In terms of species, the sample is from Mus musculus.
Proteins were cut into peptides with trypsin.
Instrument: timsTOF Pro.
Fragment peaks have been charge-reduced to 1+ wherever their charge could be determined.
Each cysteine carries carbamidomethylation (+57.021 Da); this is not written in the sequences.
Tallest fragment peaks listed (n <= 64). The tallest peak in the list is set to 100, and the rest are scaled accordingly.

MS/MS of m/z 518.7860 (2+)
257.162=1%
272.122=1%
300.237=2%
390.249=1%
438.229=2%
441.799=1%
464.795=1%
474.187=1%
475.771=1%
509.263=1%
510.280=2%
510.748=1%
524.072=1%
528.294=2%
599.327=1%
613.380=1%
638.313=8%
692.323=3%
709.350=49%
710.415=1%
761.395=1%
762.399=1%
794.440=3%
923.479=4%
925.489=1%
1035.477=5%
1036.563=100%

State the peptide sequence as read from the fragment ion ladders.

The precursor appears at m/z 518.7860 with charge 2+; its neutral mass is 1035.557 Da.

y series, C-terminal residue first, counted from water plus a proton (19.018):
y? 438.229: +419.211 = residues not identified by this step
y? 509.263: +71.034 = A
y? 638.313: +129.050 = E
y? 709.350: +71.037 = A
y? 923.479: +214.129 = a gap, perhaps L/I + T
Delta mass, final y ion to intact peptide (MH+): 113.09 = L/I

Reading the b ions from the N-terminus, with a proton (1.007) as the start:
b? 528.294: +527.287 = residues not identified by this step
b? 599.327: +71.033 = A
b? 762.399: +163.072 = Y
End of the b ladder to MH+ - H2O: 256.16 = a gap, perhaps K + Q

Reading, N- to C-terminus: L{214.129}AEAY{256.16} (unresolved stretches are given as masses). Leu and Ile weigh the same, so both are written L.

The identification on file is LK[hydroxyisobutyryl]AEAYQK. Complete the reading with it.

K[hydroxyisobutyryl] weighs 214.132, for the gap of 214.129.
QK weighs 256.154, for the gap of 256.16.
The whole peptide comes to 1035.560 Da, against 1035.557 measured.

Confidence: 90%
Peak identities:
y2-18	257.162
internal-AEA	272.122
y3	438.229
y4	509.263
precursor-17^2+	510.280
b4	528.294
b5	599.327
y5	638.313
y6-17	692.323
y6	709.350
b6	762.399
y7	923.479
precursor	1036.563